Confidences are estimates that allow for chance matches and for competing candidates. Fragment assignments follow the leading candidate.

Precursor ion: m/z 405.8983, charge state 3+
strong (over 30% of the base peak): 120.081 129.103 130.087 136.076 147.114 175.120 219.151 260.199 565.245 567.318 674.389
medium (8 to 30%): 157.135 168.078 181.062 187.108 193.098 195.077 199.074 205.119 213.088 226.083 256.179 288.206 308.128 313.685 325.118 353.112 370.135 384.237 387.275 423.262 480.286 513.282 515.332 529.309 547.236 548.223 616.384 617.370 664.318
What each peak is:
  175.120 y(1) +R
  288.206 y(2) +L
  387.275 y(3) +V
  515.332 y(4) +Q
  616.384 y(5) +T
  256.179 b(2) +RV
  384.237 b(3) +Q
  513.282 b(4) +E
  120.081 b(2)-NH3²⁺
Peptide matches: {"RVQESTQVLR": 0.99}
Formula: C50H90N18O17 | Monoisotopic mass: 1214.6731 Da | Error: -0.1 ppm | Cleavages seen: 8 of 9 | Residues the ladder does not order: R1-V2

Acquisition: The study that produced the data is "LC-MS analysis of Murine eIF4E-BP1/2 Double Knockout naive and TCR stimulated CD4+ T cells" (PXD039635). The sample was taken from Mus musculus. Protease for the digest: trypsin. Instrument | Orbitrap Fusion.